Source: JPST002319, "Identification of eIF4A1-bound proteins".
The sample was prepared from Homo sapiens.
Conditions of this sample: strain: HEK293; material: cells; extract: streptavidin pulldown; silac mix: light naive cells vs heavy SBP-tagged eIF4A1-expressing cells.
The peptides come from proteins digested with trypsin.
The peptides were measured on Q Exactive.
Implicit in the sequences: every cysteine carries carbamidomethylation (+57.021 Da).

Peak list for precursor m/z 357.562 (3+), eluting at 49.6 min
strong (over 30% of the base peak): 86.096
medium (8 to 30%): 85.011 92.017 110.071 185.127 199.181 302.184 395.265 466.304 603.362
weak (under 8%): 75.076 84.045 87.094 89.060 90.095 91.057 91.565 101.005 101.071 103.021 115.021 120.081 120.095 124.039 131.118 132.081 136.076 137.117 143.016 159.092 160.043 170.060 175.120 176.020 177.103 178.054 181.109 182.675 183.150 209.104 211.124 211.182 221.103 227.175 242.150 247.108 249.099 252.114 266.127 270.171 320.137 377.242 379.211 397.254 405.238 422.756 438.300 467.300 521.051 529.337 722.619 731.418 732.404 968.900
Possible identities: {"LLLQHAPLR[Label:13C(6)15N(4)]": "near certain, 99%"}
Mods: a heavy SILAC label on R9
Formula: C43[13C]6H85N11[15N]4O11
Monoisotopic mass: 1069.6636 Da
Share of listed intensity explained: 60%
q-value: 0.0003
Taxon: Homo sapiens
Precursor neutral mass: 1069.664 Da
Residues the ladder does not order: P7-L8
Peaks accounted for: y1 +R[Label:13C(6)15N(4)] at 185.127, y3 +PL at 395.265, y4 +A at 466.304, y5 +H at 603.362, y5++ at 302.184, y6 +Q at 731.418, y7++ +L at 422.756, b2 +LL at 227.175, a2 at 199.181, int(HA-CO) at 181.109, int(HA) at 209.104, int(LQ) at 242.150, int(QH) at 266.127, int(LQH) at 379.211, imm(Q-NH3) at 84.045, imm(L/I) at 86.096, imm(Q) at 101.071, imm(H) at 110.071